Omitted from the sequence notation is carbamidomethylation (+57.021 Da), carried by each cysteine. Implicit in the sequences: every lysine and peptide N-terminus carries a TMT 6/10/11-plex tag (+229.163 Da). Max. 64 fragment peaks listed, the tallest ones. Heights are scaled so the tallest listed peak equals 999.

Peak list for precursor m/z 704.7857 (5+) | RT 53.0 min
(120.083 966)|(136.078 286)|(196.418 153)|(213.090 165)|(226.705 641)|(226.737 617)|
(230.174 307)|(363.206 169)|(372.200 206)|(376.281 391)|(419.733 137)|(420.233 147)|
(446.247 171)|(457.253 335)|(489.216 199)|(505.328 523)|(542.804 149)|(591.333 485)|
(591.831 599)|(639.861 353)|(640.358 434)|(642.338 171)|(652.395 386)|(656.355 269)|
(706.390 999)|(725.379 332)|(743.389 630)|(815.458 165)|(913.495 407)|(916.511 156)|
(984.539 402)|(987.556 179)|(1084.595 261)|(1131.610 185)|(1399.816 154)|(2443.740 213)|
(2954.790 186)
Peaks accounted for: y1 +K at 376.281, y2 +E at 505.328, y3 +F at 652.395, y4 +Y at 815.458, y5 +T at 916.511, y6 +A at 987.556, y7 +P at 1084.595, y7 2+ at 542.804, y8 2+ +P at 591.333, y9 2+ +P at 639.861, b4 at 642.338, b5 +T at 743.389, b7 +IG at 913.495, b8 +A at 984.539, b9 +F at 1131.610, b5-H2O at 725.379, internal-PPPA at 363.206, imm(F) at 120.083, imm(Y) at 136.078, tag ion at 230.174, y8 2+ M+1 at 591.831, y9 2+ M+1 at 640.358
Proposed peptide: EGPETIGAFIAEPVM(+15.99)GAGGVIPPPATYFEK - very likely
Modified residues: oxidation on M15; Calculated monoisotopic mass: 3518.8413 Da; Explained intensity: 63%; Bond coverage: 14 of 29; Observed mass: 3518.892 Da

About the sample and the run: The sample originates from Arabidopsis thaliana. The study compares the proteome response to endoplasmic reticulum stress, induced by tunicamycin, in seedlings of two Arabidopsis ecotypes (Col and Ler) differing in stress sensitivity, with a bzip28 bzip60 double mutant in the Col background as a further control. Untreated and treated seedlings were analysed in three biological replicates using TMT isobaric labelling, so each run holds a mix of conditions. Protease for the digest: trypsin. Instrument used: Q Exactive. Fragmentation used: HCD.